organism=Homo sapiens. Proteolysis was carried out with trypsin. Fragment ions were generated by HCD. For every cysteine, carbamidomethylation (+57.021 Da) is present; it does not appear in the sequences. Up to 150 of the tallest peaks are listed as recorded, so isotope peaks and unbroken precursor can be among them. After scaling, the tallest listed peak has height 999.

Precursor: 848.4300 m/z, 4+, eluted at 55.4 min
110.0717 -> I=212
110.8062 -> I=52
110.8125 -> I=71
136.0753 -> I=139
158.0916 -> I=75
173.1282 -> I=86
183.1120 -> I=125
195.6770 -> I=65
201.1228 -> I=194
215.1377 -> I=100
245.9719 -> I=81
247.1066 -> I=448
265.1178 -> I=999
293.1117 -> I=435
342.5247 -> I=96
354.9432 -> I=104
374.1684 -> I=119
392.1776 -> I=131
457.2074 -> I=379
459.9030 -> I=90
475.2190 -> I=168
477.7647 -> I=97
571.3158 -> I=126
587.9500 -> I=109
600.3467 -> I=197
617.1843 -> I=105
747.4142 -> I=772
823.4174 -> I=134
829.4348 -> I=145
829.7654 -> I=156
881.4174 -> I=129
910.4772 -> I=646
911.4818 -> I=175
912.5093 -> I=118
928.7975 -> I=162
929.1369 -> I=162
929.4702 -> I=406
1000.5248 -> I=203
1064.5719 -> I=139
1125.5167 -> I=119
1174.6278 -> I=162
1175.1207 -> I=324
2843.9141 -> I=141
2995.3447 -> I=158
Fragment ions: 600.3467 y5 | 747.4142 y6 | 910.4772 y7 | 1064.5719 y17++ | 1174.6278 y19++ | 928.7975 y23+++ | 293.1117 b2 | 392.1776 b3 | 158.0916 y1-NH3 | 374.1684 b3-H2O | 475.2190 b4-H2O | 265.1178 a2 | 173.1282 internal VT-CO | 183.1120 internal VT-H2O | 201.1228 internal VT | 215.1377 internal TL | 110.0717 imm(H) | 136.0753 imm(Y) | 911.4818 y7 iso1 | 929.1369 y23+++ iso1 | 929.4702 y23+++ iso2 | 1175.1207 y19++ iso1
Interpretation: EYVTLSPDHGYWVLRLNGEHLYFTLNPR with an M+1 precursor, 0.90
PTMs: none | Formula: C158H229N41O43 | Calculated monoisotopic mass: 3388.6993 Da | Bonds covered: 8 of 27 | From protein: Butyrophilin-like protein 8 (BTNL8, Q6UX41) | Organism: Homo sapiens | Order not fixed by the main ion series: E1-Y2, T4-L5, S6-H9, G10-Y11, W12-L21, T24-R28